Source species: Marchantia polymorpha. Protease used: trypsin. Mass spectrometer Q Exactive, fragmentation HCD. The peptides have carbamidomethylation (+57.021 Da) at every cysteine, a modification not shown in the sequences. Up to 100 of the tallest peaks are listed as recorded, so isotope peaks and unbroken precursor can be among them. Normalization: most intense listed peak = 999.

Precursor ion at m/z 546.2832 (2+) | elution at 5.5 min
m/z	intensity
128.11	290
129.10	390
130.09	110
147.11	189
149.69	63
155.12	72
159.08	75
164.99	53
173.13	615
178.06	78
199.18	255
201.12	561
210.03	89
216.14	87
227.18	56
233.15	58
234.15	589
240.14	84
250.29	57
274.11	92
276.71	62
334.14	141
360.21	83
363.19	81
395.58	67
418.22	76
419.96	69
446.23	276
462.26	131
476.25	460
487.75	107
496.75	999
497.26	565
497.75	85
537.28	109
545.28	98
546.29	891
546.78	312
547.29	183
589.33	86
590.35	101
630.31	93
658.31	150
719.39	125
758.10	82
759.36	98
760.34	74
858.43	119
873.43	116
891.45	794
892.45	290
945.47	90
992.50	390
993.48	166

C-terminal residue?
Lysine [K].

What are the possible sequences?
VTGDEKVESK
Certainty: secure

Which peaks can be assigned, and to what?
496.75: y9++, 546.29: prec++, 891.45: y8, 173.13: a2, 234.15: y2, 497.26: y9++ 13C, 201.12: b2, 129.10: y1-H2O, 992.50: y9, 892.45: y8 13C, 446.23: y8++, 147.11: y1, 462.26: y4, 719.39: y6, 858.43: b8, 130.09: y1-NH3, 537.28: prec-H2O++, 487.75: y9-H2O++, 590.35: y5, 630.31: b6, 274.11: int TGD, 216.14: y2-H2O, 497.75: y9++ 13C2, 240.14: b3-H2O, 360.21: y6++, 363.19: y3, 159.08: int TG

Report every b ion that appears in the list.
b2, b6 and b8.

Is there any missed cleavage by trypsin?
Yes, 1: after K6.